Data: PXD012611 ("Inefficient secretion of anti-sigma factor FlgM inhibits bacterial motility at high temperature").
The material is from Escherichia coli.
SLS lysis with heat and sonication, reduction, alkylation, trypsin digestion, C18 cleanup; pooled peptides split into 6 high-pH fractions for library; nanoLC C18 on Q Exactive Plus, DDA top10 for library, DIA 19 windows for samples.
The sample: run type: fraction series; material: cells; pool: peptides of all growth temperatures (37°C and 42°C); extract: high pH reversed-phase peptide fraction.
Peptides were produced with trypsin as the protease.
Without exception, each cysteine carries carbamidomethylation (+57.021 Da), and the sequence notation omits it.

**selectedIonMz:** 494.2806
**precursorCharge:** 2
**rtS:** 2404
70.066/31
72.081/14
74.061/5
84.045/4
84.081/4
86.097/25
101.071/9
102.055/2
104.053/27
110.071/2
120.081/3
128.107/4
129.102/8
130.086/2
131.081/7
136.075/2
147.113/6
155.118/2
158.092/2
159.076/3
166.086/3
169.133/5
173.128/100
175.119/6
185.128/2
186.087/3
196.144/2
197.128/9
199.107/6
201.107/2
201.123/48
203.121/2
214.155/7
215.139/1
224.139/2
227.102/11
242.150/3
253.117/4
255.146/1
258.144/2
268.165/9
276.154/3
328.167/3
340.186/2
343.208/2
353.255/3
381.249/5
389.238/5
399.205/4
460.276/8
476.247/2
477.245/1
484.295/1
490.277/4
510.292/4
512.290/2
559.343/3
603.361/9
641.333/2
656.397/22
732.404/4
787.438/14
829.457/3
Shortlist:
1. TVMPVALEK (confidence 0.99)
Modified residues: none
Monoisotopic mass: 986.5471 Da
Backbone bonds with an ion: 7 of 8
Organism: Escherichia coli
Neutral mass: 986.547 Da
Order not fixed by the main ion series: T1-V2
Peak annotations:
173.128 a2
201.123 b2
70.066 Imm-P
104.053 Imm-M
86.097 Imm-L/I
656.397 y6
72.081 Imm-V
787.438 y7
268.165 PVA internal
197.128 PV internal
460.276 y4
129.102 y1-H2O
147.113 y1
74.061 a1
389.238 y3
381.249 PVAL internal
169.133 PV-CO internal
510.292 PVALE internal
399.205 MPVA internal
84.081 Imm-K-NH3
84.045 Imm-E-H2O
328.167 VMP internal
276.154 y2
559.343 y5
185.128 AL internal
258.144 y2-H2O
130.086 y1-NH3
102.055 Imm-E